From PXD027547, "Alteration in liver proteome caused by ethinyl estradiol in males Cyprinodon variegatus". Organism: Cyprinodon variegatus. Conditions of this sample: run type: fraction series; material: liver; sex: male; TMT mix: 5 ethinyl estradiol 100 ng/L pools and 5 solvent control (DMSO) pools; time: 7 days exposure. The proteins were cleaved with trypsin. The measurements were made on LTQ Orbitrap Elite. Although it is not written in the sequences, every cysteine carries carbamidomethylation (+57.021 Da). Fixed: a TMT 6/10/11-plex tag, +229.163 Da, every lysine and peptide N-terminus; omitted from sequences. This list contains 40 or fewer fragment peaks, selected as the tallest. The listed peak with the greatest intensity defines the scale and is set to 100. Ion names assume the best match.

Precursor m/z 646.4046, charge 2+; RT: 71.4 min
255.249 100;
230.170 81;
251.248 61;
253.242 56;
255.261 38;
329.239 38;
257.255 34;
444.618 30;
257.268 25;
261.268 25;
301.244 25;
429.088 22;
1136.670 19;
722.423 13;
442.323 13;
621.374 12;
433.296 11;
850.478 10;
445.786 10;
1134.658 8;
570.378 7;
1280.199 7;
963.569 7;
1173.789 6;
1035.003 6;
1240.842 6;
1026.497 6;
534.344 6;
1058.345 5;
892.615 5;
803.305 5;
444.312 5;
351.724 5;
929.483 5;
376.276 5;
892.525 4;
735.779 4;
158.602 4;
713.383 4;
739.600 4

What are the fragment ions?
- y1, 376.28
- y2, 433.30
- y3, 534.34
- y4, 621.37
- y5, 722.42
- y6, 850.48
- y7, 963.57
- b1, 329.24
- b2, 442.32
- b3, 570.38
- a1, 301.24
- whole tag, 230.17

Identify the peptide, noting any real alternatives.
VIQTSTGK (0.99)

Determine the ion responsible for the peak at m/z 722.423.
The ion y5 accounts for m/z 722.423: the last 5 residues (TSTGK), charge 1+.

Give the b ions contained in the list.
b1, b2 and b3.